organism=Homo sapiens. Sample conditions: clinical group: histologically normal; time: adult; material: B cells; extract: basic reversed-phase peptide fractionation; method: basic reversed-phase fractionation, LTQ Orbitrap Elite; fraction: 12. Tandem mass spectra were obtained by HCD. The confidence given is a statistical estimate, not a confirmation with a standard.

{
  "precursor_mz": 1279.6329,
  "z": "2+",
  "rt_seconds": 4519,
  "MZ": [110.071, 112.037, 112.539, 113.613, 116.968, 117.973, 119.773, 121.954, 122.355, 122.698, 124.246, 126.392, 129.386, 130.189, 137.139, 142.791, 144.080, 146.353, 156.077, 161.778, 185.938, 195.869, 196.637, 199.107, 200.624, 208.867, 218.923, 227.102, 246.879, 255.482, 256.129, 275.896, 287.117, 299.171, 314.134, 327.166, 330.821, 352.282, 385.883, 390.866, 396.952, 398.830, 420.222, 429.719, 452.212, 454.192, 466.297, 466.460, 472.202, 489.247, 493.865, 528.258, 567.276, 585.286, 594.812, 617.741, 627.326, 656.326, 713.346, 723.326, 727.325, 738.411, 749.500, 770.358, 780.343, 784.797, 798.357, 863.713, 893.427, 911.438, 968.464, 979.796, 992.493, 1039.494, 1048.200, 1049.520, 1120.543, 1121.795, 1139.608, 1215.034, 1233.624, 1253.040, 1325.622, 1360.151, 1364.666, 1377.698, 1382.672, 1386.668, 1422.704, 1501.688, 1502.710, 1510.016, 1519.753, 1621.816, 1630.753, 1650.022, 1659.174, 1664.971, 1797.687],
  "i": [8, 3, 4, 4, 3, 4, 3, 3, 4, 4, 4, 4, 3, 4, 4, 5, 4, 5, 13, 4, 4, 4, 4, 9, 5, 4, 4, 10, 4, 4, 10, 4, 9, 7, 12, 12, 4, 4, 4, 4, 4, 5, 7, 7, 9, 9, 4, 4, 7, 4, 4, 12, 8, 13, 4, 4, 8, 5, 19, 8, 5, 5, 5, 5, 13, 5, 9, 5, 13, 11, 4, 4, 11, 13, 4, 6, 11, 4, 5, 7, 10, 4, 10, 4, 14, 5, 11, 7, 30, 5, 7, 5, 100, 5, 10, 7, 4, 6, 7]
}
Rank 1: TPGAPESSALQPPPQSSEGLVGALMH
Reliability: firm, 99%
Monoisotopic mass: 2557.2483 Da; Bond coverage: 13 of 25; Protein: Actin nucleation-promoting factor WAS (WAS, P42768); Observed mass: 2557.251 Da; Stretches of unproven order: T1-P2, P5-S8, P14-L20, G22-L24
Interpreted peaks: {"1519.753": "y15", "1422.704": "y14", "585.286": "internal PESSAL", "893.427": "b10-H2O", "780.343": "b9-H2O", "1039.494": "b11", "156.077": "y1", "528.258": "y5", "314.134": "internal PES", "327.166": "b4", "911.438": "b10", "256.129": "b3", "1233.624": "b13", "798.357": "b9", "287.117": "y2", "199.107": "b2", "452.212": "internal PGAPE", "627.326": "y6", "110.071": "imm H", "420.222": "internal QPPP", "472.202": "internal PESSA", "1502.710": "y15-NH3", "299.171": "a4", "727.325": "b8"}